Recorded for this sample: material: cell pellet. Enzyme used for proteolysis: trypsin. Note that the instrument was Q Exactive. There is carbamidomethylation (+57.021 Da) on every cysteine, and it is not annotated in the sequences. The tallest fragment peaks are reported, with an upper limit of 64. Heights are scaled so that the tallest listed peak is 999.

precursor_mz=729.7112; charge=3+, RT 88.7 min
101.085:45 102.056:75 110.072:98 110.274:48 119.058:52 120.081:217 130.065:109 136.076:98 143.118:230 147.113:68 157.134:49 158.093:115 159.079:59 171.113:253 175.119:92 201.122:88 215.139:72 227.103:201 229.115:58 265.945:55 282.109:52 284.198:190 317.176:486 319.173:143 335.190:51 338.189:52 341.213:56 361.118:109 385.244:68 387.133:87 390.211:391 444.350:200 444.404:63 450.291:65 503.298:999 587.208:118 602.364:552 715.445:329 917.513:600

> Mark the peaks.
imm. E = 102.056; a2 = 143.118; y1-NH3 = 158.093; b2 = 171.113; y1 = 175.119; internal LS = 201.122; internal LT = 215.139; internal PE = 227.103; b3 = 284.198; y3 = 319.173; internal ECA = 361.118; b4 = 385.244; internal PEC = 387.133; y4 = 390.211; y5 = 503.298; y6 = 602.364; y7 = 715.445; y9 = 917.513

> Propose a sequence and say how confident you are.
GLLTPECAEWLSDLVIASGR
Estimated confidence: 99%
Competing matches: none in contention

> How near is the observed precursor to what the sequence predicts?
Error +3.5 ppm vs. calculated m/z 729.7087.

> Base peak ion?
mz=503.298; ion=y5; description=the last 5 residues (IASGR), charge 1+